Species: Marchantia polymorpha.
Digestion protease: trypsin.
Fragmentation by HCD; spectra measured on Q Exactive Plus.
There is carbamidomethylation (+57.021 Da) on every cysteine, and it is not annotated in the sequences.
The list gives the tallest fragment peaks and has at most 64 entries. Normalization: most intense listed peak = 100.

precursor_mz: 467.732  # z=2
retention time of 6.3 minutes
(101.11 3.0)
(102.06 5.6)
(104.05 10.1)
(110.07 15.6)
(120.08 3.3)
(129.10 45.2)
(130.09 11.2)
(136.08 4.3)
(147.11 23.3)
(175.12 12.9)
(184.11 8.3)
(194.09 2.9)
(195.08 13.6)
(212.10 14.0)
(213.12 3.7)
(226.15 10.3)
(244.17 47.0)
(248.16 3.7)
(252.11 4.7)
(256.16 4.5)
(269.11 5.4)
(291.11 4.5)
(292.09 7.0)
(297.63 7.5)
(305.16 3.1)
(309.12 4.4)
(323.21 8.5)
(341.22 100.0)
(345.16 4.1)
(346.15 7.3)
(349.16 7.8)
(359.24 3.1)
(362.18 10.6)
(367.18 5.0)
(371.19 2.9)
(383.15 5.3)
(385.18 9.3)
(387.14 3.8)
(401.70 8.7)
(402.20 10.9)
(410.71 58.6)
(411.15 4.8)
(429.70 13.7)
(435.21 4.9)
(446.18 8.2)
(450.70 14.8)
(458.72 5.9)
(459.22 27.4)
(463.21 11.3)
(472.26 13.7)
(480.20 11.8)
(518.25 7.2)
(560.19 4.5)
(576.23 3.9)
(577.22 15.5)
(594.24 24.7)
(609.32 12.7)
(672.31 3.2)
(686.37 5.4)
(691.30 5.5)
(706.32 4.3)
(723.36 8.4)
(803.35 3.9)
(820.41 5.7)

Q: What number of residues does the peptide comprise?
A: The peptide has 8 residues.

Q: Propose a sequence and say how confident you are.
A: NPNHMPPK, probability 0.99

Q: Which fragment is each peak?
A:
- 101.11: imm. K
- 104.05: imm. M
- 110.07: imm. H
- 129.10: y1-18
- 130.09: y1-17
- 147.11: y1
- 184.11: a2
- 194.09: b2-18
- 195.08: b2-17
- 212.10: b2
- 226.15: y2-18
- 244.17: y2
- 252.11: int(NH)
- 269.11: int(HM)
- 297.63: b5(2+)
- 305.16: y5(2+)
- 309.12: b3-17
- 323.21: y3-18
- 341.22: y3
- 346.15: b6(2+)
- 349.16: int(PNH)
- 362.18: y6(2+)
- 383.15: int(NHM)
- 402.20: y7-17(2+)
- 410.71: y7(2+)
- 435.21: a4
- 446.18: b4-17
- 458.72: precursor-18(2+)
- 459.22: precursor-17(2+)
- 463.21: b4
- 472.26: y4
- 480.20: int(PNHM)
- 576.23: b5-18
- 577.22: b5-17
- 594.24: b5
- 609.32: y5
- 691.30: b6
- 723.36: y6
- 820.41: y7

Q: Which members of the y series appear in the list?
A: y1, y2, y3, y4, y5, y6 and y7.

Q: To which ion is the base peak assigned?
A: m/z 341.22 is y3: the last 3 residues (PPK), charge 1+.

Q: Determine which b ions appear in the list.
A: b2, b4, b5 and b6.

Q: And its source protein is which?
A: Tyrosinase copper-binding domain-containing protein (AXG93_4027s1110, A0A176W5U5), residues 540 to 547 (shared; other genes: 15).